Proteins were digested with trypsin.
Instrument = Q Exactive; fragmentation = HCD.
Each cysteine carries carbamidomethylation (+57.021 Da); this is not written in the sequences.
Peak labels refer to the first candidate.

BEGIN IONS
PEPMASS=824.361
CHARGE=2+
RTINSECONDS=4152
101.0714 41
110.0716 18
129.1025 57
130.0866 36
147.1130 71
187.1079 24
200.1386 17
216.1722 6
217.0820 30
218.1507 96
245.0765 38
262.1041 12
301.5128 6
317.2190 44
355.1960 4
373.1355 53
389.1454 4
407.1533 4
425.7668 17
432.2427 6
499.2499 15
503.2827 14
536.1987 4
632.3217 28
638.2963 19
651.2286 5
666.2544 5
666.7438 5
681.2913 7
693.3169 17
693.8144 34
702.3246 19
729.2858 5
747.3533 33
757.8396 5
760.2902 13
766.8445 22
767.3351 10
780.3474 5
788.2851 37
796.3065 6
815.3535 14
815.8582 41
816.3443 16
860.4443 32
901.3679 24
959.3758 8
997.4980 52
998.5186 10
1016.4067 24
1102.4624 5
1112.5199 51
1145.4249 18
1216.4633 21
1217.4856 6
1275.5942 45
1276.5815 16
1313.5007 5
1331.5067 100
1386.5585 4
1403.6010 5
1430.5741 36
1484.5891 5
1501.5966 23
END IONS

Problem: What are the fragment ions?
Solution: 101.07 imm Q, 110.07 imm H, 129.10 y1-H2O, 130.09 y1-NH3, 147.11 y1, 200.14 y2-H2O, 217.08 a2, 218.15 y2, 245.08 b2, 317.22 y3, 373.14 b3, 407.15 int(QYD), 432.24 y4, 499.25 y9++, 503.28 y5, 536.20 b4, 632.32 y6, 638.30 y11++, 651.23 b5, 666.25 b11++, 693.32 y12-H2O++, 693.81 y12-NH3++, 702.32 y12++, 747.35 y7, 757.84 y13-H2O++, 760.29 a6, 766.84 y13++, 788.29 b6, 815.35 p-H2O++, 815.86 p-NH3++, 860.44 y8, 901.37 b7, 997.50 y9, 1016.41 b8, 1112.52 y10, 1145.42 b9, 1216.46 b10, 1275.59 y11, 1313.50 b11-H2O, 1331.51 b11, 1430.57 b12, 1484.59 b13-NH3, 1501.60 b13

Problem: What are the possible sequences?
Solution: DEQYDHLDEADVAK, 99%

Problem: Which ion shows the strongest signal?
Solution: m/z 1331.5067 corresponds to b11, i.e. the first 11 residues (DEQYDHLDEAD), charge 1+.